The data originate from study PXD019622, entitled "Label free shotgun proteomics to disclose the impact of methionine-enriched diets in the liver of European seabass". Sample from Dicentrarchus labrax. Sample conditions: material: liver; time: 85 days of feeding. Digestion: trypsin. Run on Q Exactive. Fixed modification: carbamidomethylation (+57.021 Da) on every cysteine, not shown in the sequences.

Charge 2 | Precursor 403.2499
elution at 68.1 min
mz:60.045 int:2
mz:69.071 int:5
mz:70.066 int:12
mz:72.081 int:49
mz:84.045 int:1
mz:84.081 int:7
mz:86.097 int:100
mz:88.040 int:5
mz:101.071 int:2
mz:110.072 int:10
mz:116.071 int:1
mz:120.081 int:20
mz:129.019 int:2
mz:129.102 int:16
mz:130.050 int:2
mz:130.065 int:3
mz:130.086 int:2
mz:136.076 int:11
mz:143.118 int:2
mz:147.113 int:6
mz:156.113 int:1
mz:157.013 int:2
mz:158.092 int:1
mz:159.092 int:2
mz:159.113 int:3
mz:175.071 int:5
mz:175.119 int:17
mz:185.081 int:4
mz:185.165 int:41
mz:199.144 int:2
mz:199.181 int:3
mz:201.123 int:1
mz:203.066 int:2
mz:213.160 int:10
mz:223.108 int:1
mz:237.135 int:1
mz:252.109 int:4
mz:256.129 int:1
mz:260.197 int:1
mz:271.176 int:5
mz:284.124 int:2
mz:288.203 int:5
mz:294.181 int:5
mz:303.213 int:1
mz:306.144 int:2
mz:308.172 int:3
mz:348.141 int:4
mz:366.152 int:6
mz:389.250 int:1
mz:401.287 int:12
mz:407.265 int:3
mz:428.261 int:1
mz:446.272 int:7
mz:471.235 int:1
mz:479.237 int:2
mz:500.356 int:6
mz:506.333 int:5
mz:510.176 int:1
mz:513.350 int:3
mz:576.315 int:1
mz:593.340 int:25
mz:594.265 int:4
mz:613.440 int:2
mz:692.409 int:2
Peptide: LVFGTLR (99%)
Modifications: none; Formula: C38H64N10O9; Theoretical neutral mass: 804.4858 Da; Precursor mass error: -0.7 ppm; Explained intensity: 61%; Backbone bonds with an ion: 6 of 6; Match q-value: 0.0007; Precursor neutral mass: 804.485 Da
Fragment matches:
mz:60.045 int:2 "n/a"
mz:69.071 int:5 "n/a"
mz:70.066 int:12 "n/a"
mz:72.081 int:49 "imm. V"
mz:84.045 int:1 "n/a"
mz:84.081 int:7 "n/a"
mz:86.097 int:100 "imm. L/I"
mz:88.040 int:5 "n/a"
mz:101.071 int:2 "n/a"
mz:110.072 int:10 "n/a"
mz:116.071 int:1 "n/a"
mz:120.081 int:20 "imm. F"
mz:129.019 int:2 "n/a"
mz:129.102 int:16 "n/a"
mz:130.050 int:2 "n/a"
mz:130.065 int:3 "n/a"
mz:130.086 int:2 "n/a"
mz:136.076 int:11 "n/a"
mz:143.118 int:2 "n/a"
mz:147.113 int:6 "n/a"
mz:156.113 int:1 "n/a"
mz:157.013 int:2 "n/a"
mz:158.092 int:1 "y1-NH3"
mz:159.092 int:2 "n/a"
mz:159.113 int:3 "n/a"
mz:175.071 int:5 "n/a"
mz:175.119 int:17 "y1"
mz:185.081 int:4 "n/a"
mz:185.165 int:41 "a2"
mz:199.144 int:2 "n/a"
mz:199.181 int:3 "n/a"
mz:201.123 int:1 "n/a"
mz:203.066 int:2 "n/a"
mz:213.160 int:10 "b2"
mz:223.108 int:1 "n/a"
mz:237.135 int:1 "n/a"
mz:252.109 int:4 "n/a"
mz:256.129 int:1 "n/a"
mz:260.197 int:1 "n/a"
mz:271.176 int:5 "y2-NH3"
mz:284.124 int:2 "n/a"
mz:288.203 int:5 "y2"
mz:294.181 int:5 "n/a"
mz:303.213 int:1 "n/a"
mz:306.144 int:2 "internal-FGT"
mz:308.172 int:3 "n/a"
mz:348.141 int:4 "n/a"
mz:366.152 int:6 "n/a"
mz:389.250 int:1 "y3"
mz:401.287 int:12 "n/a"
mz:407.265 int:3 "n/a"
mz:428.261 int:1 "y4-H2O"
mz:446.272 int:7 "y4"
mz:471.235 int:1 "n/a"
mz:479.237 int:2 "n/a"
mz:500.356 int:6 "n/a"
mz:506.333 int:5 "n/a"
mz:510.176 int:1 "n/a"
mz:513.350 int:3 "n/a"
mz:576.315 int:1 "y5-NH3"
mz:593.340 int:25 "y5"
mz:594.265 int:4 "n/a"
mz:613.440 int:2 "n/a"
mz:692.409 int:2 "y6"